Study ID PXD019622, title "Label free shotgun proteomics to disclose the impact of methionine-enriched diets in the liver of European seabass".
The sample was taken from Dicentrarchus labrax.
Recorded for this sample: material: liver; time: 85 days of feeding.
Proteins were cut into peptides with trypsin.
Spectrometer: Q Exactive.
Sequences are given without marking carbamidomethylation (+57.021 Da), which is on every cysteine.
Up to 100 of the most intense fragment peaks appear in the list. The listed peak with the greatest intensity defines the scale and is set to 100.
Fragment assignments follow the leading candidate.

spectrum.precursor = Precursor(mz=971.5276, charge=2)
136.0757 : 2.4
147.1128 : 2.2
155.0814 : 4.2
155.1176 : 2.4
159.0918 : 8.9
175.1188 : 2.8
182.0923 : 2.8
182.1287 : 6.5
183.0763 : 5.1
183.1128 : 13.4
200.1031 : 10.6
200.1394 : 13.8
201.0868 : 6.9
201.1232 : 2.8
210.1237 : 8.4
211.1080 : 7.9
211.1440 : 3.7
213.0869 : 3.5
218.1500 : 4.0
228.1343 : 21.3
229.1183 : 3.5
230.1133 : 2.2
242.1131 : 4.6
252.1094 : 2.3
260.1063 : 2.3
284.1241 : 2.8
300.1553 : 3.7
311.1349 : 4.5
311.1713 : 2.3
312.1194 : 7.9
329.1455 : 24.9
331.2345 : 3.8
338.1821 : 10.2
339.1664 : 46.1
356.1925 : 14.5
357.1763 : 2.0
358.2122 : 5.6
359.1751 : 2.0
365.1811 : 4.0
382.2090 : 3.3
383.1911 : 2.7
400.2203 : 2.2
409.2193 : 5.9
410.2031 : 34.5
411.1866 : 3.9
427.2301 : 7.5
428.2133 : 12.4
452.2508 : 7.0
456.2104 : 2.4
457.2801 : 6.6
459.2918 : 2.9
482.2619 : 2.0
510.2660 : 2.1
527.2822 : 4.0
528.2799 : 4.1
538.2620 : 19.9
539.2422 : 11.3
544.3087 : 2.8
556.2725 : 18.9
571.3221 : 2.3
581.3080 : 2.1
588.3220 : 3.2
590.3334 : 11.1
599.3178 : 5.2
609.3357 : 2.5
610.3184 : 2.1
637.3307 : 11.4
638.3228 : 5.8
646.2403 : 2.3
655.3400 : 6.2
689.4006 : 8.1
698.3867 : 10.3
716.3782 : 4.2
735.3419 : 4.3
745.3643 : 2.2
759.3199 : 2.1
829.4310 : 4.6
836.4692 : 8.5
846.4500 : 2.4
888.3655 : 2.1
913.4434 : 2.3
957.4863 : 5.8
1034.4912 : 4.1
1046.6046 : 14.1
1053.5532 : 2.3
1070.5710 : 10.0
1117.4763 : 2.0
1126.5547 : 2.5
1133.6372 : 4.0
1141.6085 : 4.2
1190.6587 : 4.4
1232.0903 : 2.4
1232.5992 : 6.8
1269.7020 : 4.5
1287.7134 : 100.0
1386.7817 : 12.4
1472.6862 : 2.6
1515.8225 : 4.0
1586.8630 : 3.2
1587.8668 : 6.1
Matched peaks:
  147.11 y1
  155.08 int PG
  183.08 int AE-18
  200.10 int QA
  200.14 a2
  201.09 int AE
  201.12 y2-17
  210.12 b2-18
  211.11 b2-17
  211.14 int PI
  218.15 y2
  228.13 b2
  229.12 int EV
  242.11 int PGS
  260.11 int MQ
  300.16 int AEV
  311.13 int QAE-18
  329.15 int QAE
  331.23 y3
  338.18 b3-18
  339.17 b3-17
  356.19 b3
  358.21 int PIF
  359.18 int VMQ
  383.19 int EVPG
  409.22 b4-18
  410.20 b4-17
  427.23 b4
  428.21 int VQAE
  452.25 int PGSPI
  457.28 int PIFV
  459.29 y4
  528.28 a5
  538.26 b5-18
  539.24 b5-17
  556.27 b5
  588.32 int PIFVM
  590.33 y5
  599.32 int PGSPIF
  637.33 b6-18
  655.34 b6
  689.40 y6
  716.38 int PIFVMQ
  836.47 y7
  1046.60 y9
  1133.64 y10
  1190.66 y11
  1269.70 y12-18
  1287.71 y12
  1386.78 y13
  1515.82 y14
  1586.86 y15
  1587.87 y15 iso1
Best candidate: QVQAEVPGSPIFVMQLAK - near certain
Modified residues: none; Molecular formula: C88H144N22O25S; Calculated mass: 1941.0394 Da; Intensity explained: 76%; Backbone bonds with an ion: 15 of 17; Protein match: acetyl-CoA carboxylase (acaca, A0A8C4HG19); Position in protein: 374-391; Residues the ladder does not order: Q1-V2, P10-I11